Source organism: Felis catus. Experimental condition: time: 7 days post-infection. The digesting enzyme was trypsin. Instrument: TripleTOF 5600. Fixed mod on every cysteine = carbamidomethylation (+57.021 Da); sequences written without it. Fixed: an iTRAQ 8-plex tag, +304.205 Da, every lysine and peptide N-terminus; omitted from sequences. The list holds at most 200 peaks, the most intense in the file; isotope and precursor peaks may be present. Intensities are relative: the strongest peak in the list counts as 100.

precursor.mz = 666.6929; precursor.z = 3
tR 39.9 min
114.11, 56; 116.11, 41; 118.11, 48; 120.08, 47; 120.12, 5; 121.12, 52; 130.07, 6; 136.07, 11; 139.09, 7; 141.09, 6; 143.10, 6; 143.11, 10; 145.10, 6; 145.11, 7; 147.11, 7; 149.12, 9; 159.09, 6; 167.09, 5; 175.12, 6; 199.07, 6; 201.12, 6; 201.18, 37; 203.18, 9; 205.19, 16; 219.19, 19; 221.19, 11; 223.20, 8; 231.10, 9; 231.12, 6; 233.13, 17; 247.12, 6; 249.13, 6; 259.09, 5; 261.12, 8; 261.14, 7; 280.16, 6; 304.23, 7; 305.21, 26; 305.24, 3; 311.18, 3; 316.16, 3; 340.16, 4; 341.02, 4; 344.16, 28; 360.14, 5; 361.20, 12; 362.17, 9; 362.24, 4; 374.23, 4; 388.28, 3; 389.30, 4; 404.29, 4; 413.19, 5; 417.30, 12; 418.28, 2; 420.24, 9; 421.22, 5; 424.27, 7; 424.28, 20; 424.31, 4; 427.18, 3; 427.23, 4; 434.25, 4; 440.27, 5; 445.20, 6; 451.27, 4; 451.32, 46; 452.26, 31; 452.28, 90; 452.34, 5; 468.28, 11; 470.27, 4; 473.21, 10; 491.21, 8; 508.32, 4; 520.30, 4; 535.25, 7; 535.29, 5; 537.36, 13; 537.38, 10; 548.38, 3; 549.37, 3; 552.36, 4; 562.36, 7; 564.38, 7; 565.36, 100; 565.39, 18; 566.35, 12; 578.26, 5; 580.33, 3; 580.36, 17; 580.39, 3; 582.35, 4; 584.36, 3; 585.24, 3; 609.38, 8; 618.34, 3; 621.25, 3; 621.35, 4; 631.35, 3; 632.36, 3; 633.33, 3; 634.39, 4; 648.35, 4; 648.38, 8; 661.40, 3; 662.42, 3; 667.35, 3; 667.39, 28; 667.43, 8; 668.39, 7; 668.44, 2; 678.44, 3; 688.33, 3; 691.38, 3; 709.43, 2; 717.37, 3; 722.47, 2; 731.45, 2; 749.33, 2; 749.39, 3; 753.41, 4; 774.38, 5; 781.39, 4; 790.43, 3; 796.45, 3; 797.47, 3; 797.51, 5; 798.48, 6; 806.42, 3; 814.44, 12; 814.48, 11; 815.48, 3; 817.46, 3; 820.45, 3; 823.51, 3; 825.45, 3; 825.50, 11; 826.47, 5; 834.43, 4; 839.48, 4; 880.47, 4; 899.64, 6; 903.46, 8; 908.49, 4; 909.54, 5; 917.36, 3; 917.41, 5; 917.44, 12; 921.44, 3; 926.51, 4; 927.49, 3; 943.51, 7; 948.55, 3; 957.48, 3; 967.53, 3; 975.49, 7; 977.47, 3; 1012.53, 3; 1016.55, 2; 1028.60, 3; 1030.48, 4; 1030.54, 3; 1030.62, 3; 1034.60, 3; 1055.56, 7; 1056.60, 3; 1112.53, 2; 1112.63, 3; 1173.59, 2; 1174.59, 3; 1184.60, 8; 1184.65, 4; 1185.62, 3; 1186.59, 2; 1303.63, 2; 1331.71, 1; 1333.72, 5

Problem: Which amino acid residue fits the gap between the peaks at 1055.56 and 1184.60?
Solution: Here the gap is 129.04, a match for glutamate (E) with its residue mass of 129.04.

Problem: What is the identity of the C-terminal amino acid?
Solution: Lysine (K)

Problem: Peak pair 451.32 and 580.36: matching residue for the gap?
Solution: A gap of 129.04 fits glutamate (E), residue mass 129.04.

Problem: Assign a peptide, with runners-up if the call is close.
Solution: FIPYTEEFSEK
Confidence in the match: 0.99

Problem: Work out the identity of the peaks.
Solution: 114.11 [tag reporter], 116.11 [tag reporter], 118.11 [tag reporter], 120.12 [tag reporter], 121.12 [tag reporter], 136.07 [immonium Y], 305.21 [tag ion], 362.17 [PYT internal], 424.28 [a1], 451.32 [y1], 452.28 [b1], 491.21 [PYTE internal], 537.36 [a2], 562.36 [y2-18], 565.36 [b2], 580.36 [y2], 662.42 [b3], 717.37 [y9(2+)], 796.45 [y4-18], 825.50 [b4], 926.51 [b5], 943.51 [y5], 1055.56 [b6], 1173.59 [y7], 1184.60 [b7]

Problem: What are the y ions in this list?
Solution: y1, y2, y5, y7 and y9.